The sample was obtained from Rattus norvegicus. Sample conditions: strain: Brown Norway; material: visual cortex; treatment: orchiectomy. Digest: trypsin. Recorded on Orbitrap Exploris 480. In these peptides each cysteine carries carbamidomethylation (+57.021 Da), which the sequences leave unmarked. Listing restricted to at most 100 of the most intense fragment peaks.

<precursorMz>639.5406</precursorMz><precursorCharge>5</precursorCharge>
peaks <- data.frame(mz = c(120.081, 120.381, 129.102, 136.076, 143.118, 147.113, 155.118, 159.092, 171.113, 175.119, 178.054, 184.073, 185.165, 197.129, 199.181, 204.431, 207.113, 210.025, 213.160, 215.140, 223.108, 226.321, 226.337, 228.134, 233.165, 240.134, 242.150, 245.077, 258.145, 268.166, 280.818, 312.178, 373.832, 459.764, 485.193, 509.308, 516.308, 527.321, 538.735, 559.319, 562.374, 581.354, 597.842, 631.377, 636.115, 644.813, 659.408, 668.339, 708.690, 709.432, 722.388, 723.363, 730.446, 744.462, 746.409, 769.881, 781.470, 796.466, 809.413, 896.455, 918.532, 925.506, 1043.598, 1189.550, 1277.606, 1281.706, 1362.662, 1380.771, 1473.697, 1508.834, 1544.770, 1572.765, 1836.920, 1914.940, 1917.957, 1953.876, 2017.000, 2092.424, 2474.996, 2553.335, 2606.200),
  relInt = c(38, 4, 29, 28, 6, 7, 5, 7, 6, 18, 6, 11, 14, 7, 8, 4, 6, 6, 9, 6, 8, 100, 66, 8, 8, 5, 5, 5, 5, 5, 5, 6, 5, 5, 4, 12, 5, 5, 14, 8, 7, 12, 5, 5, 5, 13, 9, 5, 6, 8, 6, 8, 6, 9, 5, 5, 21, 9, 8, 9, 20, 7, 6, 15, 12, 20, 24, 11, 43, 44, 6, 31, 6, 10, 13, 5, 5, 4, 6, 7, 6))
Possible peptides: {"GSYTEKDASHLVGQVLGAVSYLHSLGIVHR": "high, 99%"}
Mods: none
Theoretical neutral mass: 3192.6680 Da
Mass error: -0.4 ppm
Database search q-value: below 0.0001
From protein: Calcium/calmodulin-dependent protein kinase type 1B (Pnck, O70150)
Protein positions: 106-135
Taxon: Rattus norvegicus
Peak labels: 175.119 (y1), 312.178 (y2), 581.354 (y5), 781.470 (y7), 918.532 (y8), 459.764 (y8^2), 516.308 (y9^2), 597.842 (y10^2), 1281.706 (y11), 1380.771 (y12), 1508.834 (y14), 538.735 (b10^2), 1189.550 (b11), 644.813 (b12^2), 1473.697 (b14), 1572.765 (b15), 746.409 (y14-NH3^2), 1544.770 (a15), 228.134 (GAV internal), 240.134 (AVS-H2O internal), 242.150 (LGA internal), 258.145 (AVS internal), 136.076 (Y immonium)